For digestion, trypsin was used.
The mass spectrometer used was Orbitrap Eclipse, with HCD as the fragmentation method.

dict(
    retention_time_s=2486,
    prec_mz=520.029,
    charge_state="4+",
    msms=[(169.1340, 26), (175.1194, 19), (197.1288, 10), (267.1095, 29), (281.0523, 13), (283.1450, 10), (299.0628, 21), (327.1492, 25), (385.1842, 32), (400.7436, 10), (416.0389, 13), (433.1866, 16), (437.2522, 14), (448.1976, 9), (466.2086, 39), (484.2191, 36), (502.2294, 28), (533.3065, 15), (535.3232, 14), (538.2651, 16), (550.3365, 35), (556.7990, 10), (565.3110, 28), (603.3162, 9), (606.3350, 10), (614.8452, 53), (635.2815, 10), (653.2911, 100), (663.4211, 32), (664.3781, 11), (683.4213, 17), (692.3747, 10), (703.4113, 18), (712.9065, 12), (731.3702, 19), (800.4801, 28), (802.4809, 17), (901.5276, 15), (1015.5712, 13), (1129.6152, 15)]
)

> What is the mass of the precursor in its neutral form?
First m/z − 1.00728, then × 4: 2076.087 Da.

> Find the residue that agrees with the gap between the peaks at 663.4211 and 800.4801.
The gap equals 137.0590 and corresponds to histidine (H), which has a residue mass of 137.0589.

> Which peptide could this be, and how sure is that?
HETK[Acetyl]DPVVNNTHIIVYR (prob. 99%)

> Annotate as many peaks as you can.
- b5, 653.2911
- y10^2, 614.8452
- y4, 550.3365
- y5, 663.4211
- b2, 267.1095
- y9^2, 565.3110
- y6, 800.4801
- PV-CO internal, 169.1340
- b5^2, 327.1492
- y1, 175.1194
- b4, 538.2651
- y4-NH3, 533.3065
- y7, 901.5276
- y9, 1129.6152
- y3, 437.2522
- y8, 1015.5712
- y12^2, 712.9065
- y11^2, 664.3781
- y9-NH3^2, 556.7990
- b5-H2O, 635.2815
- PV internal, 197.1288
- y6^2, 400.7436
- y10-NH3^2, 606.3350

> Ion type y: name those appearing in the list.
y1, y3, y4, y5, y6, y7, y8, y9, y10, y11 and y12.

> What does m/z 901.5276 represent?
The peak at m/z 901.5276 is y7: the last 7 residues (THIIVYR), charge 1+.